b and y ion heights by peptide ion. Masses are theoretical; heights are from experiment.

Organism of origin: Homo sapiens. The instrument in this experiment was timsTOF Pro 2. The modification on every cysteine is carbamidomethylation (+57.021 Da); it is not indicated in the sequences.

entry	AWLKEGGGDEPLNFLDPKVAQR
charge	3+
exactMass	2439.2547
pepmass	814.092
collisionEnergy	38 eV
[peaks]
peak 258.124 / 483 (b2)
peak 303.178 / 247 (y2)
peak 349.719 / 786 (y6++)
peak 371.208 / 831 (b3)
peak 374.215 / 112 (y3)
peak 463.775 / 281 (y8++)
peak 473.283 / 382 (y4)
peak 499.303 / 393 (b4)
peak 537.309 / 561 (y9++)
peak 570.770 / 595 (b11++)
peak 594.330 / 292 (y10++)
peak 627.312 / 112 (b12++)
peak 628.345 / 370 (b5)
peak 685.367 / 146 (b6)
peak 698.431 / 831 (y6)
peak 699.399 / 270 (y12++)
peak 813.458 / 382 (y7)
peak 814.409 / 730 (b15++)
peak 821.433 / 685 (y14++)
peak 878.455 / 494 (y16++)
peak 906.966 / 999 (y17++)
peak 926.542 / 292 (y8)
peak 971.487 / 112 (y18++)
peak 1035.534 / 303 (y19++)
peak 1043.479 / 550 (b10)
peak 1073.610 / 112 (y9)
peak 1187.653 / 225 (y10)
peak 1253.616 / 460 (b12)
peak 1526.833 / 123 (y13)

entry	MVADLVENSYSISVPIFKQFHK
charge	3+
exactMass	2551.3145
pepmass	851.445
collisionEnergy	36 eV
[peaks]
peak 231.116 / 245 (b2)
peak 417.180 / 826 (b4)
peak 431.240 / 214 (y3)
peak 522.803 / 428 (y8++)
peak 530.264 / 275 (b5)
peak 559.299 / 540 (y4)
peak 572.337 / 550 (y9++)
peak 615.853 / 367 (y10++)
peak 629.333 / 245 (b6)
peak 758.375 / 500 (b7)
peak 834.462 / 112 (y6)
peak 840.959 / 235 (y14++)
peak 872.418 / 418 (b8)
peak 897.981 / 530 (y15++)
peak 959.450 / 296 (b9)
peak 962.502 / 999 (y16++)
peak 1012.036 / 928 (y17++)
peak 1044.599 / 408 (y8)
peak 1061.548 / 204 (b19++)
peak 1068.578 / 112 (y18++)
peak 1122.514 / 428 (b10)
peak 1126.092 / 540 (y19++)
peak 1143.667 / 734 (y9)
peak 1161.610 / 459 (y20++)
peak 1211.144 / 459 (y21++)
peak 1230.699 / 224 (y10)
peak 1343.783 / 622 (y11)
peak 1430.815 / 102 (y12)

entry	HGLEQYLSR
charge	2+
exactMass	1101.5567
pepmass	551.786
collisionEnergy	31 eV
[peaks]
peak 308.172 / 413 (b3)
peak 565.273 / 207 (b5)
peak 666.357 / 999 (y5)
peak 795.400 / 792 (y6)
peak 908.484 / 775 (y7)
peak 965.505 / 568 (y8)

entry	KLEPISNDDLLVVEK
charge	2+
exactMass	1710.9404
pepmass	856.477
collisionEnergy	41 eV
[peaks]
peak 242.186 / 290 (b2)
peak 276.155 / 282 (y2)
peak 371.229 / 999 (b3)
peak 375.224 / 473 (y3)
peak 468.282 / 351 (b4)
peak 474.292 / 679 (y4)
peak 581.366 / 610 (b5)
peak 587.376 / 381 (y5)
peak 668.398 / 168 (b6)
peak 700.460 / 359 (y6)
peak 782.441 / 160 (b7)
peak 815.487 / 496 (y7)
peak 897.468 / 84 (b8)
peak 930.514 / 267 (y8)
peak 1012.495 / 175 (b9)
peak 1044.557 / 99 (y9)
peak 1125.579 / 168 (b10)
peak 1131.589 / 320 (y10)
peak 1238.663 / 214 (b11)
peak 1244.673 / 389 (y11)
peak 1337.731 / 229 (b12)
peak 1341.726 / 175 (y12)
peak 1436.800 / 84 (b13)
peak 1470.769 / 275 (y13)
peak 1583.853 / 76 (y14)

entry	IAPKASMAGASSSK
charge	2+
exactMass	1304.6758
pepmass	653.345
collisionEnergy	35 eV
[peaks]
peak 321.177 / 474 (y3)
peak 408.209 / 423 (y4)
peak 536.267 / 982 (y6)
peak 607.305 / 169 (y7)
peak 738.345 / 999 (y8)
peak 825.377 / 186 (y9)
peak 896.414 / 406 (y10)
peak 1024.509 / 694 (y11)

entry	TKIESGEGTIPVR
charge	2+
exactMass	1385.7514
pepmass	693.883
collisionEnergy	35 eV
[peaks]
peak 230.150 / 999 (b2)
peak 371.240 / 575 (y3)
peak 642.393 / 325 (y6)
peak 745.373 / 262 (b7)
peak 828.457 / 537 (y8)
peak 915.489 / 849 (y9)
peak 1044.532 / 125 (y10)
peak 1157.616 / 125 (y11)
peak 1212.647 / 137 (b12)

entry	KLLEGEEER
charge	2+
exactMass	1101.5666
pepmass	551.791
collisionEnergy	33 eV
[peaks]
peak 304.162 / 999 (y2)
peak 355.270 / 190 (b3)
peak 433.204 / 73 (y3)
peak 541.334 / 80 (b5)
peak 562.247 / 73 (y4)
peak 619.268 / 853 (y5)
peak 748.311 / 430 (y6)
peak 799.420 / 80 (b7)
peak 861.395 / 860 (y7)
peak 974.479 / 496 (y8)

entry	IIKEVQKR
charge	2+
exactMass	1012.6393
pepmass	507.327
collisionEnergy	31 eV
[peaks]
peak 431.272 / 406 (y3)
peak 484.313 / 233 (b4)
peak 530.341 / 548 (y4)
peak 659.383 / 999 (y5)
peak 711.440 / 496 (b6)
peak 787.478 / 834 (y6)
peak 839.535 / 150 (b7)
peak 900.562 / 368 (y7)

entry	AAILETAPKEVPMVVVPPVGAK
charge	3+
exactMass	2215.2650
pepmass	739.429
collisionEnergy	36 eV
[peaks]
peak 236.150 / 248 (y5++)
peak 256.166 / 153 (b3)
peak 284.676 / 267 (y6++)
peak 369.250 / 185 (b4)
peak 374.240 / 643 (y4)
peak 471.293 / 210 (y5)
peak 498.292 / 70 (b5)
peak 512.787 / 153 (b10++)
peak 547.326 / 70 (y11++)
peak 562.322 / 229 (b11++)
peak 568.345 / 999 (y6)
peak 596.860 / 369 (y12++)
peak 599.340 / 248 (b6)
peak 610.848 / 356 (b12++)
peak 667.414 / 477 (y7)
peak 670.377 / 312 (b7)
peak 676.368 / 293 (b13++)
peak 766.482 / 420 (y8)
peak 773.955 / 165 (y15++)
peak 775.437 / 229 (b15++)
peak 859.997 / 64 (y17++)
peak 865.551 / 70 (y9)
peak 924.519 / 229 (y18++)
peak 981.061 / 64 (y19++)
peak 1024.567 / 204 (b10)
peak 1093.644 / 255 (y11)
peak 1123.636 / 433 (b11)
peak 1192.712 / 216 (y12)
peak 1351.729 / 261 (b13)
peak 1450.797 / 70 (b14)

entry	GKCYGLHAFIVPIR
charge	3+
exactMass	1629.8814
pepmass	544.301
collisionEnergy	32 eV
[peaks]
peak 385.256 / 281 (y3)
peak 408.695 / 408 (b7++)
peak 444.213 / 816 (b8++)
peak 476.790 / 577 (y8++)
peak 484.324 / 281 (y4)
peak 533.332 / 999 (y9++)
peak 597.408 / 746 (y5)
peak 643.374 / 352 (y11++)
peak 723.390 / 169 (y12++)
peak 744.477 / 943 (y6)
peak 815.514 / 408 (y7)
peak 816.382 / 661 (b7)
peak 887.419 / 324 (b8)
peak 952.573 / 506 (y8)
peak 1122.678 / 183 (y10)

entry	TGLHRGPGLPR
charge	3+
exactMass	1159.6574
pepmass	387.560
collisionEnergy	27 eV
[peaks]
peak 376.730 / 134 (y7++)
peak 385.256 / 103 (y3)
peak 442.277 / 268 (y4)
peak 445.254 / 855 (b9++)
peak 445.259 / 546 (y8++)
peak 501.801 / 247 (y9++)
peak 530.312 / 999 (y10++)
peak 539.330 / 237 (y5)
peak 596.352 / 834 (y6)